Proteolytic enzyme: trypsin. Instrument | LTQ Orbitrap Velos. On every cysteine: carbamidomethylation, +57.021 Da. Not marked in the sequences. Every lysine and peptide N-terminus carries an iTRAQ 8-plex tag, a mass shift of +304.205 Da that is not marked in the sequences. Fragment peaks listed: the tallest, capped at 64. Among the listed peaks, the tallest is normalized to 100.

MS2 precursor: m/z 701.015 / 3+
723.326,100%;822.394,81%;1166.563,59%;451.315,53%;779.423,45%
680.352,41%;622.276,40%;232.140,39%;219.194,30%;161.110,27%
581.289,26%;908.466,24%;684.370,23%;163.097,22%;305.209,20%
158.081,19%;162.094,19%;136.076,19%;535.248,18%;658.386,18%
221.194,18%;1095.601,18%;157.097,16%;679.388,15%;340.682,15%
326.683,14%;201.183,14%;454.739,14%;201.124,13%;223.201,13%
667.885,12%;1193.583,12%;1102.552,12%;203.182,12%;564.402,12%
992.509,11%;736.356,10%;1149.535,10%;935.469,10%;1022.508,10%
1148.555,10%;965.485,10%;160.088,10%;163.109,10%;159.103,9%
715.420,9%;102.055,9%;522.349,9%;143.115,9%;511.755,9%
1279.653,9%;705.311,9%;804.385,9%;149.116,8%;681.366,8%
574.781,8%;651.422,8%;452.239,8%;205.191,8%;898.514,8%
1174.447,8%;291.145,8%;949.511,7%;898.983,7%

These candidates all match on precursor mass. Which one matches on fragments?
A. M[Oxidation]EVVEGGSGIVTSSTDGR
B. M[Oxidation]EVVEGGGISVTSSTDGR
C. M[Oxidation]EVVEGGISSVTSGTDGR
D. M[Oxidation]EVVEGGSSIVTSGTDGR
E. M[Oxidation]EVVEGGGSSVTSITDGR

Candidate A. Matched ions (b and y): 17 for A, 15 for B, 9 for C, 10 for D and 12 for E.

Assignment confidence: 99%
Peak annotations: [(102.055, "immonium E"), (201.124, "int(VT)"), (232.140, "y2"), (305.209, "cleaved tag"), (452.239, "b1"), (535.248, "y5"), (581.289, "b2"), (622.276, "y6"), (680.352, "b3"), (705.311, "y7-H2O"), (723.326, "y7"), (779.423, "b4"), (804.385, "y8-H2O"), (822.394, "y8"), (908.466, "b5"), (935.469, "y9"), (965.485, "b6"), (992.509, "y10"), (1022.508, "b7"), (1148.555, "b9-H2O"), (1166.563, "b9"), (1193.583, "y13"), (1279.653, "b10")]